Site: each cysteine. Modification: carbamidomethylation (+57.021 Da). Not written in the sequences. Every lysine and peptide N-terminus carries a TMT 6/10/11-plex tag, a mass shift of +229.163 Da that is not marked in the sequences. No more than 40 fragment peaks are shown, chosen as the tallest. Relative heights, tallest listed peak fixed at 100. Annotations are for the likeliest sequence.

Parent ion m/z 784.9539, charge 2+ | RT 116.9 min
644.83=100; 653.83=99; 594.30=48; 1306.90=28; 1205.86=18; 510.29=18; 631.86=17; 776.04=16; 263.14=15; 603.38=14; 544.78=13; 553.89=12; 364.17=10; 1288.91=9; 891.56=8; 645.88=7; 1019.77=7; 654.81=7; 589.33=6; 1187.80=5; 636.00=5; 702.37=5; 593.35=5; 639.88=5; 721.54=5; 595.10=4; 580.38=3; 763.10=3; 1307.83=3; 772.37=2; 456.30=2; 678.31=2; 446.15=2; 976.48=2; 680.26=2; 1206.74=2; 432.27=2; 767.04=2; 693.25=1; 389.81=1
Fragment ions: y2 (263.14); y3 (364.17); b2 (456.30); b7^2 (510.29); b8^2 (553.89); b3 (593.35); b9-H2O^2 (594.30); b9^2 (603.38); b10-H2O^2 (644.83); b10^2 (653.83); y6 (678.31); b4 (721.54); prec-H2O^2 (776.04); b6 (891.56); b7 (1019.77); b9-H2O (1187.80); b9 (1205.86); b9 isotope (1206.74); b10-H2O (1288.91); b10 (1306.90); b10 isotope (1307.83)
Assignment: LLHQGIQSVTPF (0.99)
Modified residues: only the fixed ones
Calculated monoisotopic mass: 1567.8925 Da
Precursor error: +0.5 ppm
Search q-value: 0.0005
From protein: Aminoacyl-histidine dipeptidase (PAPYR_4967, A0ABQ8UIW2)
Protein positions: 240-251
Organism: Paratrimastix pyriformis
Order taken from the database: L1-L2, G5-I6, P11-F12

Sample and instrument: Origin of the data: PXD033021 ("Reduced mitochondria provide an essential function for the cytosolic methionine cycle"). This sample is of Paratrimastix pyriformis origin. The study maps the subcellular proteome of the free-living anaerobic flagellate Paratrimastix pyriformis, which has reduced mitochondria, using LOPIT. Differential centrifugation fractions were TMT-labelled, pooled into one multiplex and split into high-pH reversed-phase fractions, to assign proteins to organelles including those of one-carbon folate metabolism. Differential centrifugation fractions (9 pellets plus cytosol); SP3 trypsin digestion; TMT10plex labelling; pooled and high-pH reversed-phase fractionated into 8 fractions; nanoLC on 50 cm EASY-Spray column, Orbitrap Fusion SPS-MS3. Recorded for this sample: material: cells; tmt channels: differential centrifugation subcellular fractions (LOPIT). Digestion protease: trypsin. Acquisition details: instrument Orbitrap Fusion, fragmentation CID. MS2 resolution: low (0.5 m/z tolerance).